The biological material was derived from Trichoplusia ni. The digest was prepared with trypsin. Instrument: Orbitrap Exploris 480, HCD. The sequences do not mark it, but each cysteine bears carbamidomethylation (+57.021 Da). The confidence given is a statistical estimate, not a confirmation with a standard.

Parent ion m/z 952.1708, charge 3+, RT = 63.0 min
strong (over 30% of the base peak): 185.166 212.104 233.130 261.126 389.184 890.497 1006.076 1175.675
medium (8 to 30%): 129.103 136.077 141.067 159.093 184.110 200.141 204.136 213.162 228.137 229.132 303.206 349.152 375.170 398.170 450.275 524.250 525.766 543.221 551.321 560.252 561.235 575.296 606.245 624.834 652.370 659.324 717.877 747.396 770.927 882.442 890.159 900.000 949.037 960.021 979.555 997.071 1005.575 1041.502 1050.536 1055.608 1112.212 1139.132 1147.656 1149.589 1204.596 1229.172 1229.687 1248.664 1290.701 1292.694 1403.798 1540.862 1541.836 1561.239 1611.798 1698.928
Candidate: ADPNYGQVIVVGTHIDPVVEVTTFVGK
Reliability: 0.99
Calculated monoisotopic mass: 2853.4913 Da | Precursor error: -0.2 ppm | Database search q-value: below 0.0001 | Neutral mass: 2853.491 Da | Residues whose order the peaks leave open: A1-D2, P3-N4, G6-V8, G12-T13, P17-V18, V19-V21, G26-K27
Peak assignments:
y11: 1175.675
y19 2+ isotope: 1006.076
y17-H2O 2+: 890.497
y2: 204.136
y12: 1290.701
b5: 561.235
Imm-Y: 136.077
y19 2+: 1005.575
y3: 303.206
y18 2+: 949.037
int PNY: 375.170
y22 2+: 1147.656
y6: 652.370
int PNYGQ: 560.252
y25 3+: 890.159
b4: 398.170
y13: 1403.798
b5-H2O: 543.221
y4: 450.275
y16: 1698.928
y23 2+: 1229.172
y14 2+: 770.927
int YGQ: 349.152
y14: 1540.862
y9: 979.555
y22-NH3 2+: 1139.132
int PNYGQV: 659.324
y19-NH3 2+: 997.071
y1-H2O: 129.103
y5: 551.321